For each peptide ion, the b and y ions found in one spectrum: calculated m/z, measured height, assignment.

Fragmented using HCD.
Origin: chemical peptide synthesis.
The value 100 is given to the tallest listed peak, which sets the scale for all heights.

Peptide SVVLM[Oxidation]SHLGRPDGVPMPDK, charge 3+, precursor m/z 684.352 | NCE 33
(147.113 25) = y1;(180.100 6) = y3^2;
(187.108 85) = b2;(262.140 18) = y2;
(286.176 45) = b3;(359.193 100) = y3;
(399.260 6) = b4;(490.233 3) = y4;
(584.793 8) = y11^2;(587.286 39) = y5;
(641.335 9) = y12^2;(683.351 4) = b13^2;
(709.864 6) = y13^2;(732.885 10) = b14^2;
(743.376 12) = y7;(753.380 10) = y14^2;
(826.898 5) = y15^2;(883.440 4) = y16^2;
(932.974 3) = y17^2;(955.455 5) = y9;
(1168.578 6) = y11;(1281.662 5) = y12

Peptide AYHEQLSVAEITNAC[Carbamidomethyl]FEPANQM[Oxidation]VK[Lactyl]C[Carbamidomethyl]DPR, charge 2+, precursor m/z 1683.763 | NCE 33
(175.119 9) = y1;(272.172 100) = y2;
(372.167 18) = b3;(501.209 14) = b4;
(629.268 15) = b5;(742.352 19) = b6;
(829.384 8) = b7;(928.452 5) = b8;
(999.489 7) = b9;(1128.532 9) = b10;
(1241.616 5) = b11

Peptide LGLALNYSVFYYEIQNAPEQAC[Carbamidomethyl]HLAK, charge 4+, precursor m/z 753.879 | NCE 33
(147.113 8) = y1;(171.113 9) = b2;
(218.150 8) = y2;(284.197 8) = b3;
(331.234 7) = y3;(355.234 10) = b4;
(468.293 8) = y4;(468.318 3) = b5;
(527.261 24) = y9^2;(562.779 9) = y10^2;
(582.361 5) = b6;(591.286 4) = y15^3;
(619.801 5) = y11^2;(628.324 10) = y5;
(683.830 6) = y12^2;(699.361 12) = y6;
(740.372 11) = y13^2;(745.424 4) = b7;
(804.894 6) = y14^2;(827.419 12) = y7;
(832.456 5) = b8;(886.425 12) = y15^2;
(931.525 9) = b9;(956.462 8) = y8;
(967.957 6) = y16^2;(1041.491 2) = y17^2;
(1053.515 100) = y9;(1078.593 9) = b10;
(1124.552 23) = y10;(1134.541 2) = y19^2;
(1238.595 31) = y11;(1241.656 4) = b11;
(1366.653 10) = y12;(1479.737 4) = y13;
(1608.780 2) = y14

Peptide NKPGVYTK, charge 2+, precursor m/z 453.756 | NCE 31
(147.113 8) = y1;(243.145 9) = b2;
(248.160 7) = y2;(284.160 1) = y5^2;
(330.179 1) = b6^2;(332.687 8) = y6^2;
(340.198 1) = b3;(380.703 1) = b7^2;
(396.734 5) = y7^2;(411.224 12) = y3;
(496.288 1) = b5;(510.292 1) = y4;
(567.314 6) = y5;(659.351 1) = b6;
(664.366 100) = y6;(760.399 1) = b7;
(792.461 1) = y7

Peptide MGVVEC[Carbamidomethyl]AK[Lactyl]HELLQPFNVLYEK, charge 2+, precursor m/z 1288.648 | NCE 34
(147.113 41) = y1;(189.069 33) = b2;
(276.155 33) = y2;(288.138 42) = b3;
(439.219 58) = y3;(552.303 52) = y4;
(651.371 16) = y5;(765.414 13) = y6;
(1009.535 100) = y8;(1137.594 14) = y9;
(1250.678 18) = y10;(1363.762 16) = y11;
(1629.864 17) = y13

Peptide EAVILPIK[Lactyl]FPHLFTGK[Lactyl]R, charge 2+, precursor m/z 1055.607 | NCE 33
(175.119 8) = y1;(201.087 37) = b2;
(300.155 71) = b3;(375.235 1) = y2;
(413.239 26) = b4;(432.257 3) = y3;
(514.288 3) = y8^2;(526.324 2) = b5;
(533.304 5) = y4;(623.376 1) = b6;
(680.373 7) = y5;(687.880 5) = y10^2;
(744.422 1) = y11^2;(792.948 15) = y12^2;
(793.457 18) = y6;(849.490 4) = y13^2;
(930.516 5) = y7;(968.551 1) = b16^2;
(1027.568 55) = y8;(1174.637 27) = y9;
(1374.753 15) = y10;(1487.837 6) = y11;
(1584.890 100) = y12;(1697.974 15) = y13;
(1811.058 3) = y14

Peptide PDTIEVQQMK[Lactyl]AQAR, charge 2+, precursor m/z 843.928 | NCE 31
(175.119 36) = y1;(213.087 48) = b2;
(246.156 20) = y2;(314.135 89) = b3;
(374.215 23) = y3;(427.219 18) = b4;
(445.252 36) = y4;(516.766 2) = y8^2;
(556.261 40) = b5;(566.301 5) = y9^2;
(645.368 20) = y5;(655.330 19) = b6;
(657.324 2) = b11^2;(721.353 1) = b12^2;
(776.408 36) = y6;(783.388 5) = b7;
(904.467 45) = y7;(911.447 1) = b8;
(1032.526 100) = y8;(1042.487 7) = b9;
(1131.594 61) = y9;(1242.604 18) = b10;
(1260.636 75) = y10;(1313.641 1) = b11;
(1373.721 13) = y11;(1441.699 1) = b12;
(1474.768 6) = y12;(1589.795 2) = y13

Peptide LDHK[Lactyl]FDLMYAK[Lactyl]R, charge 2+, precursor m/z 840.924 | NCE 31
(175.119 49) = y1;(229.118 12) = b2;
(366.177 100) = b3;(375.235 28) = y2;
(446.272 22) = y3;(566.293 48) = b4;
(609.336 36) = y4;(618.292 3) = b9^2;
(658.339 7) = y9^2;(713.362 37) = b5;
(726.869 24) = y10^2;(740.376 17) = y5;
(828.389 15) = b6;(853.460 44) = y6;
(941.473 14) = b7;(968.487 41) = y7;
(1072.513 13) = b8;(1115.555 56) = y8;
(1235.577 4) = b9;(1306.614 5) = b10;
(1315.672 50) = y9

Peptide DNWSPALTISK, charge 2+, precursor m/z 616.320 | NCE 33
(147.113 21) = y1;(230.077 41) = b2;
(234.145 18) = y2;(347.229 14) = y3;
(416.156 12) = b3;(448.277 22) = y4;
(503.188 3) = b4;(561.361 11) = y5;
(632.398 7) = y6;(729.451 100) = y7;
(816.483 64) = y8;(1002.562 20) = y9

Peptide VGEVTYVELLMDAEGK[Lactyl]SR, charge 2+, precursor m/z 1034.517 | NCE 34
(157.097 25) = b2;(175.119 23) = y1;
(262.151 15) = y2;(286.140 73) = b3;
(385.208 14) = b4;(462.267 5) = y3;
(486.256 8) = b5;(519.289 48) = y4;
(648.331 14) = y5;(649.319 15) = b6;
(719.368 96) = y6;(748.388 5) = b7;
(834.395 41) = y7;(877.430 6) = b8;
(965.436 87) = y8;(990.514 3) = b9;
(1078.520 73) = y9;(1191.604 52) = y10;
(1320.646 100) = y11;(1419.715 75) = y12;
(1420.703 57) = b13;(1582.778 32) = y13;
(1683.826 31) = y14

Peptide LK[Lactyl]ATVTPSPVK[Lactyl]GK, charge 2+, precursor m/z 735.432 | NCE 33
(147.113 70) = y1;(204.134 17) = y2;
(314.207 96) = b2;(385.245 48) = b3;
(404.250 32) = y3;(600.372 44) = y5;
(784.456 100) = y7;(885.504 71) = y8;
(1085.620 32) = y10;(1156.657 41) = y11